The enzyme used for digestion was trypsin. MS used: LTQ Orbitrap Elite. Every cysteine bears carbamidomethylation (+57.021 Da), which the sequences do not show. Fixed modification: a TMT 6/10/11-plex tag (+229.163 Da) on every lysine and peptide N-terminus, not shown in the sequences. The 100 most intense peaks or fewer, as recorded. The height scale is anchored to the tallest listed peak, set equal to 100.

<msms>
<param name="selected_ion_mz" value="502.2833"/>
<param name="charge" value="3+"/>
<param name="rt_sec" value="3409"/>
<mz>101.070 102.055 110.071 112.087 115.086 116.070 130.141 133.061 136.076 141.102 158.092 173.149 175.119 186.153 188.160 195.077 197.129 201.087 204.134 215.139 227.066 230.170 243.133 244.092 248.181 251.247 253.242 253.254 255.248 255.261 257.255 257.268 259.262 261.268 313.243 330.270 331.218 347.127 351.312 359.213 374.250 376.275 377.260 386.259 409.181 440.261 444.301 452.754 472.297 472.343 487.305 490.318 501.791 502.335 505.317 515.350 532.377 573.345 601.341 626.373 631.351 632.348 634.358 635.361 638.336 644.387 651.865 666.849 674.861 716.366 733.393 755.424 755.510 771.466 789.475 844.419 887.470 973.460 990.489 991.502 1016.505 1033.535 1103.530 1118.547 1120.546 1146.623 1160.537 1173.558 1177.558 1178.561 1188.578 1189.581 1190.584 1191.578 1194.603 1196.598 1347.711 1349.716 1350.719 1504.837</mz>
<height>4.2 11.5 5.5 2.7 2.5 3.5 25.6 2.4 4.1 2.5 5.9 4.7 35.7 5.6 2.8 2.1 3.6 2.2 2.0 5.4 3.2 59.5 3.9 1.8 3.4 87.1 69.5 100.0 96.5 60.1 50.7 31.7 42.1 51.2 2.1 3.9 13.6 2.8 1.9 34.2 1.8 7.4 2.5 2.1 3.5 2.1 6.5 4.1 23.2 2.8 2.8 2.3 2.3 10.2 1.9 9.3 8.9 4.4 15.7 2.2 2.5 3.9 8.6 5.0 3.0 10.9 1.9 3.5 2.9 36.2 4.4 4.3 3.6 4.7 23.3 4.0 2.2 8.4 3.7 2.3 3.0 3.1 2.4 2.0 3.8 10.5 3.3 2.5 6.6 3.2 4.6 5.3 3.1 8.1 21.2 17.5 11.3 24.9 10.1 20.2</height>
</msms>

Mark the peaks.
y1 +R 175.119, y3++ +KE 331.218, y4 +Q 789.475, y5++ +D 452.754, y6 +E 1033.535, y7 +L 1146.623, b1 +Q(deam) 359.213, b2 +L 472.297, b3 +E 601.341, b4 +D 716.366, b5 +Q 844.419, y1-NH3 158.092, y3-NH3 644.387, y4-H2O 771.466, y5-NH3 887.470, y6-NH3 1016.505, a2 444.301, a3 573.345, p 1504.837, Imm-Q 101.070, Imm-E 102.055, Imm-R-NH3 112.087, whole tag 230.170, reporter 130.141

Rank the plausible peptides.
Q(deam)LEDQKER - high, 90% / Q(deam)LEDQEKR - very low, 10%
The peaks leave doubt about the order of one residue pair.